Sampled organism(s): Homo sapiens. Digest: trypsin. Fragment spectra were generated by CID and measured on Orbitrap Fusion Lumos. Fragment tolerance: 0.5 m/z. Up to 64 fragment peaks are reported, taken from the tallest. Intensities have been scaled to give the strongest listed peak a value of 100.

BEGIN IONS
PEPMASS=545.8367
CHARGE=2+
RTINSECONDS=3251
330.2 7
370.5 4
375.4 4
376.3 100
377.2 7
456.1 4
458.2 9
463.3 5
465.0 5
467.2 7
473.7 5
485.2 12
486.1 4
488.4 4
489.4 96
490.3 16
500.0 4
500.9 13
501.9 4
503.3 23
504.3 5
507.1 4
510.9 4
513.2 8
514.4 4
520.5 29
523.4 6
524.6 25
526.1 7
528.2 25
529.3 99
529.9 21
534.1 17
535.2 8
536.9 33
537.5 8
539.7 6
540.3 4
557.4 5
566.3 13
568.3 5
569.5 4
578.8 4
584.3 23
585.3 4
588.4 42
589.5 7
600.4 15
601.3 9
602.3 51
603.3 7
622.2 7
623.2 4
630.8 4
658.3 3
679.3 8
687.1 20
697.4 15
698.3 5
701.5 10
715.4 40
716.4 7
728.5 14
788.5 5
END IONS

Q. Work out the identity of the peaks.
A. 376.3 -> y(1) +K[TMT6plex] | 489.4 -> y(2) +L | 588.4 -> y(3) +V | 701.5 -> y(4) +L | 788.5 -> y(5) +S | 503.3 -> b(6) | 602.3 -> b(7) +V | 715.4 -> b(8) +L | 485.2 -> b(6)-H2O | 584.3 -> b(7)-H2O | 697.4 -> b(8)-H2O | 536.9 -> p-H2O^2 | 377.2 -> y(1)+i | 486.1 -> b(6)-H2O+i | 490.3 -> y(2)+i | 504.3 -> b(6)+i | 585.3 -> b(7)-H2O+i | 589.5 -> y(3)+i | 603.3 -> b(7)+i | 698.3 -> b(8)-H2O+i | 716.4 -> b(8)+i

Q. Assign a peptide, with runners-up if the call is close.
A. GSSASLVLK[TMT6plex]
Probability correct: 99%